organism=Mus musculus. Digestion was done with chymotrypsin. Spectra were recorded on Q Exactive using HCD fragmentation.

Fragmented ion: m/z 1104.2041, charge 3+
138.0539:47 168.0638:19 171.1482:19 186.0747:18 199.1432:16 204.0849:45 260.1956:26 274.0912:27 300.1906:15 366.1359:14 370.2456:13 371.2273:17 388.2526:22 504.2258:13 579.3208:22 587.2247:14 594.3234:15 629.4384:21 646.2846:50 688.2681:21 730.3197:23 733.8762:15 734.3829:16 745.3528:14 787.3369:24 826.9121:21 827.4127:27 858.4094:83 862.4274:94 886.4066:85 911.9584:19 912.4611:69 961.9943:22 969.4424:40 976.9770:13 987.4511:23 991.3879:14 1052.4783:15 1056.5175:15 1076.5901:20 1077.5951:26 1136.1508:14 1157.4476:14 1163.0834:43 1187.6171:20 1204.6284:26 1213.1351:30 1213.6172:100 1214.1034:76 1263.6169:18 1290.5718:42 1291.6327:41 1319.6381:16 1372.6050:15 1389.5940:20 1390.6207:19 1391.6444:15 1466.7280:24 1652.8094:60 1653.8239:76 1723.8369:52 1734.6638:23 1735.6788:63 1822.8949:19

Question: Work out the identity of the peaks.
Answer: 260.1956 = y2 | 388.2526 = y3 | 629.4384 = y5 | 1076.5901 = y10 | 1466.7280 = y13 | 733.8762 = y13++ | 1652.8094 = y15 | 826.9121 = y15++ | 1723.8369 = y16 | 862.4274 = y16++ | 1822.8949 = y17 | 911.9584 = y17++ | 199.1432 = b2 | 300.1906 = b3 | 371.2273 = b4 | 579.3208 = b6 | 730.3197 = b7 | 787.3369 = b8 | 886.4066 = b9 | 987.4511 = b10 | 1290.5718 = b13 | 858.4094 = b18++ | 370.2456 = y3-H2O | 1187.6171 = y11-NH3 | 594.3234 = y11-NH3++ | 969.4424 = b10-H2O | 171.1482 = a2 | 734.3829 = y13++ iso1 | 827.4127 = y15++ iso1 | 1077.5951 = y10 iso1 | 1653.8239 = y15 iso1

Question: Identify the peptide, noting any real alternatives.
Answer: VVTAAHC(triox)GVTTSDVVVAGEFDQGSSSEKIQKL (probable)

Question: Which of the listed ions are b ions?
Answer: b2, b3, b4, b6, b7, b8, b9, b10, b13 and b18.

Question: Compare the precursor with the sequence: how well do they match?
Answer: Taking 1104.2084 as the calculated m/z, the error equals -3.9 ppm.